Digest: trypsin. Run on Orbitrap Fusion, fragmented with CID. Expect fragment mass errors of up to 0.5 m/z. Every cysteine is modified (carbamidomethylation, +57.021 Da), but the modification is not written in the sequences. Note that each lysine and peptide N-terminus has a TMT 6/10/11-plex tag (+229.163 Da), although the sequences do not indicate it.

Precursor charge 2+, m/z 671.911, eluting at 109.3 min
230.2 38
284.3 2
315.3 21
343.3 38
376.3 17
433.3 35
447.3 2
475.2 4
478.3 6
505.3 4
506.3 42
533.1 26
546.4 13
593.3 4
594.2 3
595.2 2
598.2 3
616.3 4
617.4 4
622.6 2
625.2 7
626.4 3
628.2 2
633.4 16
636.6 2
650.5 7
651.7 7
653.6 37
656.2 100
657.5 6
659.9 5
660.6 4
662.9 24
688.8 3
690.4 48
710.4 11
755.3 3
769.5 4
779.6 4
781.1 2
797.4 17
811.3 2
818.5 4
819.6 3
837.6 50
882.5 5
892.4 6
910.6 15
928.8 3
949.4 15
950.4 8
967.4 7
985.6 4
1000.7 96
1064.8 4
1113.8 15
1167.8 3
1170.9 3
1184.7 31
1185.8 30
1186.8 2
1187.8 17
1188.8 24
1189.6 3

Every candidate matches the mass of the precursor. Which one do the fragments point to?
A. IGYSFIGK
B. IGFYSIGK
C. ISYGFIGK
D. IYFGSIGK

D fits best.

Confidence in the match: 0.99
Peak labels: 376.3 [y1], 433.3 [y2], 546.4 [y3], 633.4 [y4], 690.4 [y5], 837.6 [y6], 1000.7 [y7], 343.3 [b1], 506.3 [b2], 653.6 [b3], 710.4 [b4], 797.4 [b5], 910.6 [b6], 616.3 [y4-NH3], 892.4 [b6-H2O], 315.3 [a1], 478.3 [a2], 769.5 [a5], 882.5 [a6], 662.9 [prec-H2O++]